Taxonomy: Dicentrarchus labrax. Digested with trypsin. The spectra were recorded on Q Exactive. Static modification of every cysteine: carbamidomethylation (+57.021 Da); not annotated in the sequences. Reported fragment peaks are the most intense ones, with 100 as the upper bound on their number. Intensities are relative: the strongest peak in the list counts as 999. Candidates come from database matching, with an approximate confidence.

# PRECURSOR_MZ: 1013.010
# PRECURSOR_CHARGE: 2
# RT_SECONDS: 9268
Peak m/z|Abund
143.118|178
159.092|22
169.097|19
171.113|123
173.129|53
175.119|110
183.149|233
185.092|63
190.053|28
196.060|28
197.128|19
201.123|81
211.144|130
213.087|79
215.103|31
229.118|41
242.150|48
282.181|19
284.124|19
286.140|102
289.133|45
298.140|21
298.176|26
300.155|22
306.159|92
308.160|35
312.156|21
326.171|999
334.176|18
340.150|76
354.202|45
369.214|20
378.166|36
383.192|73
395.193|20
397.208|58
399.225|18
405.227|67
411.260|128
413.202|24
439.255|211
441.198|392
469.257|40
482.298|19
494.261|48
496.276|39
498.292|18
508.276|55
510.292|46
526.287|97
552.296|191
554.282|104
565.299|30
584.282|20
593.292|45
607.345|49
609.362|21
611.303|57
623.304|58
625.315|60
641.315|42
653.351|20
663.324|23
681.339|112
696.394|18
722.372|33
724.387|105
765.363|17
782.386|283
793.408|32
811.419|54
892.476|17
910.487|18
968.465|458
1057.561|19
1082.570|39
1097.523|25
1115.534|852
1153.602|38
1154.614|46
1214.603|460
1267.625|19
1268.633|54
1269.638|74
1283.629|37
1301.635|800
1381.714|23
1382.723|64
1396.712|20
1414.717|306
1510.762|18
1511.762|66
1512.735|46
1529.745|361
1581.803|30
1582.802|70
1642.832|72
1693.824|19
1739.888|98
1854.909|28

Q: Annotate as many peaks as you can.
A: y1 +R 175.119, y2 +M 306.159, y3 +V 405.227, y4 +F 552.296, y5 +E 681.339, y6 +T 782.386, y7 +W 968.465, y8 +F 1115.534, y9 +V 1214.603, y10 +S 1301.635, y11 +L 1414.717, y12 +D 1529.745, y13 +L 1642.832, y14 +P 1739.888, y15 +D 1854.909, b2 +AV 171.113, b3 +D 286.140, b4 +P 383.192, b5 +L 496.276, b6 +D 611.303, b7 +L 724.387, b8 +S 811.419, b9 +V 910.487, b10 +F 1057.561, y2-NH3 289.133, y5-H2O 663.324, y8-H2O 1097.523, y10-H2O 1283.629, y11-H2O 1396.712, b6-H2O 593.292, b8-H2O 793.408, b9-H2O 892.476, a2 143.118, a7 696.394, LS-CO internal 173.129, PL-CO internal 183.149, DP-CO internal 185.092, LS internal 201.123, PL internal 211.144, DP internal 213.087, VD internal 215.103, LD internal 229.118, VDP internal 312.156, DPL internal 326.171, SVF internal 334.176, TEF internal 378.166, PLDL internal 439.255, DPLD internal 441.198, PLDLS internal 526.287, immonium W 159.092

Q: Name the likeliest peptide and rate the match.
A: AVDPLDLSVFWTEFVMR (prob. 0.99)

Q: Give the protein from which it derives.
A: glucuronosyltransferase (LOC127363941, A0A8P4GFE8), residues 484 to 500.

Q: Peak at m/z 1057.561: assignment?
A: The peak at m/z 1057.561 is the ion b10, which here means the first 10 residues (AVDPLDLSVF), charge 1+.

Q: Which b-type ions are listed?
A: b2, b3, b4, b5, b6, b7, b8, b9 and b10.

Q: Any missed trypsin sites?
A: No missed cleavages.